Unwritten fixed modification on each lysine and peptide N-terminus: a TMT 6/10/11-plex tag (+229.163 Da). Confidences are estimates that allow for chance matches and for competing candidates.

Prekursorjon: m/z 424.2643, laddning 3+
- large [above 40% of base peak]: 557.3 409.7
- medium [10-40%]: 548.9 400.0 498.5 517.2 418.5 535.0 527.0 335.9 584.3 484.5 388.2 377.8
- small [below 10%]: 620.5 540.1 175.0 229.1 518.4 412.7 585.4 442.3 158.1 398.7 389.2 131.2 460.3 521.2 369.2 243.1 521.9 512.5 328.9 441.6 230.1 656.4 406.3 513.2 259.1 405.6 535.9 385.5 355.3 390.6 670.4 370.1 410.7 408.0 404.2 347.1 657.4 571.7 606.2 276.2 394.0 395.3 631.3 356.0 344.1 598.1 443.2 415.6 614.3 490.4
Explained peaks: 175.0 = y1+; 460.3 = y4+; 517.2 = y5+; 388.2 = b2+; 584.3 = b4+; 377.8 = b5++; 406.3 = b6++; 498.5 = b8++; 548.9 = b9++; 670.4 = y6-NH3+; 418.5 = p-H2O+++; 518.4 = y5+ M+1; 585.4 = b4+ M+1
Putative peptide: GTPVR(+14.02)GAITR
Probability: 90%
Mods: methylation on R5
Chemical formula: C52[13C]4H100N17[15N]O15
Source protein: KH domain-containing, RNA-binding, signal transduction-associated protein 1 (KHDRBS1, Q07666)
Protein's organism: Homo sapiens
Stretches of unproven order: G1-T2, P3-V4, A7-I8

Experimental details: Organism(s): Homo sapiens. Experimental condition: material: nuclear lysate; extract: streptavidin enrichment of biotin-tagged chromatin proteins. Proteins were proteolysed with trypsin. Fragmentation was carried out by CID, with LTQ Orbitrap as the instrument. Low-resolution MS/MS; allow 0.5 m/z on fragment masses.